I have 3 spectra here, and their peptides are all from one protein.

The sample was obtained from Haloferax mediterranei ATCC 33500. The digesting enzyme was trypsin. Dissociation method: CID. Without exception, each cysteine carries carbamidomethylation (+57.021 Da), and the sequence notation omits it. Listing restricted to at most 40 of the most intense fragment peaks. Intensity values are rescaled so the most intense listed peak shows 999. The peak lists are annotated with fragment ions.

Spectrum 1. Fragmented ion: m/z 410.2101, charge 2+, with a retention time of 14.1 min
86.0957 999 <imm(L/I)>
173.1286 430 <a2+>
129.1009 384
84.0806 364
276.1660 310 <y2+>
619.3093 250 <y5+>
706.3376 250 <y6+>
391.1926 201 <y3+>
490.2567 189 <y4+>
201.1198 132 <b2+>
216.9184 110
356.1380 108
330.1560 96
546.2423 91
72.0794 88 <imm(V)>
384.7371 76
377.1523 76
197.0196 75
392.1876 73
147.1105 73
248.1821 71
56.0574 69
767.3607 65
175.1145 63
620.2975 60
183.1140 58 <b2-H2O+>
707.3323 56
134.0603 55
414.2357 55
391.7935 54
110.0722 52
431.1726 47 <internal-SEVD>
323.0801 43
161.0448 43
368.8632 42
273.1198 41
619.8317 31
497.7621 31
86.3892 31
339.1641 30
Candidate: LSEVDTR (prob. 0.90)

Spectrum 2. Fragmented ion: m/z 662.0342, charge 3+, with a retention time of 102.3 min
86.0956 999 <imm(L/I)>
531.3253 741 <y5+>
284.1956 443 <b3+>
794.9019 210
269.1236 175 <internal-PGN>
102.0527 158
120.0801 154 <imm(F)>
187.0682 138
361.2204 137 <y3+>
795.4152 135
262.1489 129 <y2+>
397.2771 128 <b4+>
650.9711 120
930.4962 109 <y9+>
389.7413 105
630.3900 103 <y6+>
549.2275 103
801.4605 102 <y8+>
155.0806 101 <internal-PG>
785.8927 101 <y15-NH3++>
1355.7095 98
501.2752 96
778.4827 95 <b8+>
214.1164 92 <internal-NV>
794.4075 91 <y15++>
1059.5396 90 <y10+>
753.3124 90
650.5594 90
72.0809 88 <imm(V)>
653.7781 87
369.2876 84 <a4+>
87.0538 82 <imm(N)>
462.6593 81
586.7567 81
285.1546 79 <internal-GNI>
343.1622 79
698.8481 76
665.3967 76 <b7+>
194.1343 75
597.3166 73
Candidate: LGILPGNIFEEGNVGLVSR (prob. 0.99)

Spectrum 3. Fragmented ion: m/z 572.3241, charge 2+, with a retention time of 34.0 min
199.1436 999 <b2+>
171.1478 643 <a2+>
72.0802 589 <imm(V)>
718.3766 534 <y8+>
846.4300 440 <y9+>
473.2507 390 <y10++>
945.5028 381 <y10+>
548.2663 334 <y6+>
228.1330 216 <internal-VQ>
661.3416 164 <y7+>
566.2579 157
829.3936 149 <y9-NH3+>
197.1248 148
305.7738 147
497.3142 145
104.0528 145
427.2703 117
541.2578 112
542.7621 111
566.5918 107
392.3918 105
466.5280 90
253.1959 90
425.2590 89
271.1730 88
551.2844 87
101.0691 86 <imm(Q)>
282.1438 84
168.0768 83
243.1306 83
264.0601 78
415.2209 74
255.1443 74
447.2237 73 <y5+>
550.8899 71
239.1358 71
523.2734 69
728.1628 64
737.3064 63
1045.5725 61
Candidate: VVVQGITGGEGK (prob. 0.99)

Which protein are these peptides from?
Succinate--CoA ligase [ADP-forming] subunit alpha (sucD, I3R7E4).

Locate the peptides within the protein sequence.
VVVQGITGGEGK (11-22), LSEVDTR (112-118), LGILPGNIFEEGNVGLVSR (135-153).

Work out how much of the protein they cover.
38 out of 289 residues (13%).